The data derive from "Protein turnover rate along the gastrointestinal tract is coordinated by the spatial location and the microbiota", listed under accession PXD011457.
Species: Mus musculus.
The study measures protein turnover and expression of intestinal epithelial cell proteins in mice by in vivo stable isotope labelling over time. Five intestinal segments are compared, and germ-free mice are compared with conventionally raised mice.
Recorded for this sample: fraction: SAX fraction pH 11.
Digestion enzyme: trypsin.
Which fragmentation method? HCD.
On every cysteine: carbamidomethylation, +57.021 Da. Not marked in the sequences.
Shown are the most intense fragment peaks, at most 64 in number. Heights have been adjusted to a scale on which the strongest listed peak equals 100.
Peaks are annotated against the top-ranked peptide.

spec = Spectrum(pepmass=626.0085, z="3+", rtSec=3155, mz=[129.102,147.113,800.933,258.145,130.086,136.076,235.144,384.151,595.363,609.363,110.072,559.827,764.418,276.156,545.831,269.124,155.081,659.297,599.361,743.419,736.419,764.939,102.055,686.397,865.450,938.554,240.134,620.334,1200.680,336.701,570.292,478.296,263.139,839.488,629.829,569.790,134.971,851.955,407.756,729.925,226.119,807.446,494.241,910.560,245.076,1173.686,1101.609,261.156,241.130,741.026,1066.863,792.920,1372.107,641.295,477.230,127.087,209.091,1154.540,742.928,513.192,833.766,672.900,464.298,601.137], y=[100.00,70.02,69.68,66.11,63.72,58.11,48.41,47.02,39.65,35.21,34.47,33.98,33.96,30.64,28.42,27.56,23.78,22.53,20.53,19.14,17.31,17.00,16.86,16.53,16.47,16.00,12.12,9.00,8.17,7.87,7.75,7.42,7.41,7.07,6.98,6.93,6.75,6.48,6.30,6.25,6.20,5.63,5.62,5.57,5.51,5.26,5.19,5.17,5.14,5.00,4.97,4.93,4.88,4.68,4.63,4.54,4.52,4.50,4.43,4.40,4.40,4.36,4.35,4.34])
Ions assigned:
- y1, 147.113
- y2, 276.156
- y6, 659.297
- y14++, 807.446
- b2, 263.139
- b5++, 336.701
- b6, 743.419
- b8++, 478.296
- b9++, 559.827
- b10++, 609.363
- b12++, 686.397
- b14++, 800.933
- b15++, 865.450
- y1-H2O, 129.102
- y1-NH3, 130.086
- y2-H2O, 258.145
- y6-H2O, 641.295
- b8-NH3, 938.554
- b9-NH3, 1101.609
- b10-NH3, 1200.680
- a2, 235.144
- parent-NH3+++, 620.334
- PG-CO internal, 127.087
- PG internal, 155.081
- DE internal, 245.076
- PGN internal, 269.124
- PGND internal, 384.151
- PGNDE internal, 513.192
- imm E, 102.055
- imm Y, 136.076
Best match: YVPRRAVLYVPGNDEK
Probability: 99%
Matched intensity: 71%
Order not fixed by the main ion series: Y1-V2, P3-R5, V7-L8, P11-G12, N13-D14